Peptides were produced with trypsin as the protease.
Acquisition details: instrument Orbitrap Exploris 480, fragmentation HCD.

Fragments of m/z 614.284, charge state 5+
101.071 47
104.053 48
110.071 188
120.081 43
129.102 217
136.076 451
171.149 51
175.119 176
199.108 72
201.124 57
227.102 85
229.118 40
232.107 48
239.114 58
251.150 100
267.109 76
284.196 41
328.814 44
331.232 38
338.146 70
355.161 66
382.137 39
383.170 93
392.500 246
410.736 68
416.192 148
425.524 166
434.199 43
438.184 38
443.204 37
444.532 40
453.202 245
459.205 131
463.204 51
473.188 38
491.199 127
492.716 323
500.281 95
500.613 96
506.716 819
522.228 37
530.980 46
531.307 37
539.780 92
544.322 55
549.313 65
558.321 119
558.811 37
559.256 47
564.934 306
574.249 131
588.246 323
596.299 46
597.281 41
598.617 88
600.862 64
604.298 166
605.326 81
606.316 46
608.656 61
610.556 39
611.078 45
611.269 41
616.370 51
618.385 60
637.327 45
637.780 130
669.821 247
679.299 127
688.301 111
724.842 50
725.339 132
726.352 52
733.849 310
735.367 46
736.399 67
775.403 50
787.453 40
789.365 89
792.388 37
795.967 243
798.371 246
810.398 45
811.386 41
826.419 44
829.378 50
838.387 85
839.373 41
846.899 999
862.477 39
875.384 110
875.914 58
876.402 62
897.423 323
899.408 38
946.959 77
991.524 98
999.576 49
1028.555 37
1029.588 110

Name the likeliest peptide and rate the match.
* HESHPETGHYVTPEQMEEEVRMMKR, 99%

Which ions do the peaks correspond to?
175.119 -> y1; 410.736 -> y6(2+); 539.780 -> y8(2+); 604.298 -> y9(2+); 669.821 -> y10(2+); 733.849 -> y11(2+); 798.371 -> y12(2+); 846.899 -> y13(2+); 564.934 -> y13(3+); 897.423 -> y14(2+); 598.617 -> y14(3+); 946.959 -> y15(2+); 267.109 -> b2; 491.199 -> b4; 438.184 -> b8(2+); 506.716 -> b9(2+); 338.146 -> b9(3+); 392.500 -> b10(3+); 637.780 -> b11(2+); 425.524 -> b11(3+); 688.301 -> b12(2+); 459.205 -> b12(3+); 724.842 -> y11-H2O(2+); 725.339 -> y11-NH3(2+); 789.365 -> y12-H2O(2+); 838.387 -> y13-NH3(2+); 473.188 -> b4-H2O; 679.299 -> b12-H2O(2+); 239.114 -> a2; 463.204 -> a4; 199.108 -> int TP; 201.124 -> int VT; 227.102 -> int PE; 229.118 -> int EV; 355.161 -> int PEQ; 522.228 -> int PETGH; 101.071 -> imm Q; 104.053 -> imm M; 110.071 -> imm H; 136.076 -> imm Y

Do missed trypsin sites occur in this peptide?
2 left uncut: after R21 and K24.

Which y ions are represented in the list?
y1, y6, y8, y9, y10, y11, y12, y13, y14 and y15.